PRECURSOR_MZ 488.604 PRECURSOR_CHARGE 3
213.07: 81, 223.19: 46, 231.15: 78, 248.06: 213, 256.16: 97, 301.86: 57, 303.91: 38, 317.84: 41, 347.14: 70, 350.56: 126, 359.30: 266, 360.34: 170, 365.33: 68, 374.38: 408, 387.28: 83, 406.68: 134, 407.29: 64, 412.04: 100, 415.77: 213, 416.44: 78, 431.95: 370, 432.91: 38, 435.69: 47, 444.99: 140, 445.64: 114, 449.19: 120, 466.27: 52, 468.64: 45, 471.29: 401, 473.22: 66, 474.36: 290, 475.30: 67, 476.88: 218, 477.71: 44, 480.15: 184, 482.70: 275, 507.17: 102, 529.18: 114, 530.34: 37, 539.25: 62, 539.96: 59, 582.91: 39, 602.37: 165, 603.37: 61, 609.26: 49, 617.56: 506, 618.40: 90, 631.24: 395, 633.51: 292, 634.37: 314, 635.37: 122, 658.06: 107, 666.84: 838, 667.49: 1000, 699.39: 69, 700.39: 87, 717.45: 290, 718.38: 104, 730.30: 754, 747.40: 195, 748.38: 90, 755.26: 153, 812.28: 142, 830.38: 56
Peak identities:
  231.15 y2
  387.28 y3
  474.36 y4
  602.37 y5
  301.86 y5^2
  717.45 y6
  359.30 y6^2
  830.38 y7
  415.77 y7^2
  634.37 b6
  317.84 b6^2
  747.40 b7
  374.38 b7^2
  431.95 b8^2
  539.25 b10^2
  617.56 b11^2
  666.84 b12^2
  699.39 y6-H2O
  700.39 y6-NH3
  658.06 b12-H2O^2
  482.70 parent-H2O^3
  475.30 y4+i
  603.37 y5+i
  635.37 b6+i
  718.38 y6+i
  748.38 b7+i
Suggested sequence: FRSGSVIDQSRVL 99%
PTMs: none
Explained intensity: 47%
Bonds covered: 7 of 12
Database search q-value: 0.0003
Protein match: Uromodulin (UMOD, P07911)
Residues: 587-599
Precursor neutral mass: 1462.790 Da
Specificity: one end was not made by the enzyme
Order taken from the database: F1-V6

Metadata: Taxonomy: Homo sapiens. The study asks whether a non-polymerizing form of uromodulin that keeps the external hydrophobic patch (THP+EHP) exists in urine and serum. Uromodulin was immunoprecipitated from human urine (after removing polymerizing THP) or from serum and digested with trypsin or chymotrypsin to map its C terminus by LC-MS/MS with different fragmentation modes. The sample: method: Orbitrap Fusion Lumos, chymotrypsin digest, CID. For digestion, chymotrypsin was used. Fragmentation = CID. The fragment scans are low resolution (about ±0.5 m/z).